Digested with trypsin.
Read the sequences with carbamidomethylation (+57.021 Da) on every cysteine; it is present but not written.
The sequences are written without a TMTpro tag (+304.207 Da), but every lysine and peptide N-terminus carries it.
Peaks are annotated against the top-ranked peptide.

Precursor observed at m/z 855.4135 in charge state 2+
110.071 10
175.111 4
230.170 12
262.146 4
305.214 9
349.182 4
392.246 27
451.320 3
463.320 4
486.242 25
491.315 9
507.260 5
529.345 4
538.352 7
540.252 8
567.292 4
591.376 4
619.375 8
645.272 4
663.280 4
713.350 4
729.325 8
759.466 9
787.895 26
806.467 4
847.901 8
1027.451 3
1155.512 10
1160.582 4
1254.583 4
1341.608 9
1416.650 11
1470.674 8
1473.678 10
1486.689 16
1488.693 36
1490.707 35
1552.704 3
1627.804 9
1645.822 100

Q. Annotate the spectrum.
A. 262.146 -> y2 +SR | 349.182 -> y3 +S | 486.242 -> y4 +H | 729.325 -> y6 +NE | 392.246 -> b1 +S | 491.315 -> b2 +V | 619.375 -> b4 +GA | 1027.451 -> y9-CH4SO | 1155.512 -> y11-CH4SO | 1254.583 -> y12-CH4SO | 1160.582 -> b9-CH4SO | 463.320 -> a2 | 591.376 -> a4 | 110.071 -> imm. H | 305.214 -> intact tag

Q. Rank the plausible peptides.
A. SVGATNM(+15.99)NEHSSR
Posterior probability: 99%

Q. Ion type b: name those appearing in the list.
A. b1, b2 and b4.

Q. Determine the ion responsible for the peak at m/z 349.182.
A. The peak at m/z 349.182 comes from y3, that is, the last 3 residues (SSR), charge 1+.

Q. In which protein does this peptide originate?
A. Kinesin-like protein KIF3A (KIF3A, Q9Y496), residues 207 to 219; number of other genes with the same peptide: 1.